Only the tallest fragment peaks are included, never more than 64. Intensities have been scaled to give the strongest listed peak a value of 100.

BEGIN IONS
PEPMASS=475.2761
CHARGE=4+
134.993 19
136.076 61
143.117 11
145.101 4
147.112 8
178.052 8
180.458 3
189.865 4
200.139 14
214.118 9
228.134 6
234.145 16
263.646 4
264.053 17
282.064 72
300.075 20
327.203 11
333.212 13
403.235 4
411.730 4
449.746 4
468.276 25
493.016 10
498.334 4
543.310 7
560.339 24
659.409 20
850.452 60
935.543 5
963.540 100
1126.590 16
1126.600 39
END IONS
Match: IDHRLASGIYIVNIVSK
Confidence: confident, 99%
PTMs: none
Formula: C86H144N24O24
Calculated mass: 1897.0785 Da
Error: -1.7 ppm
Matched intensity: 67%
Bonds covered: 8 of 16
Protein match: Por secretion system C-terminal sorting domain-containing protein (SAMN05444388_101743, A0A1M5H869)
Protein positions: 1011-1027
Precursor neutral mass: 1897.075 Da
Residues the ladder does not order: I1-G8, N13-I14
Assigned peaks: 136.08 (Imm-Y), 147.11 (y1), 200.14 (NI-CO internal), 214.12 (VN internal), 228.13 (NI internal), 234.15 (y2), 327.20 (IVN internal), 333.21 (y3), 468.28 (y8^2), 543.31 (y5-NH3), 560.34 (y5), 659.41 (y6), 850.45 (b8), 935.54 (y8), 963.54 (b9), 1126.60 (b10)

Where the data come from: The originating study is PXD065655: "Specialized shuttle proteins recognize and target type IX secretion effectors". This sample is of Flavobacterium johnsoniae origin. Sample details: strain: CJ1827 (streptomycin-resistant derivative of ATCC 17061); material: cell lysate; medium: Casitone Yeast Extract (CYE); extract: anti-GFP co-immunoprecipitation after DSSO cross-linking. Proteins were subjected to digestion with trypsin. For these measurements the instrument was Q Exactive Plus. Fragments with a clear isotope pattern were recalculated as singly charged ions.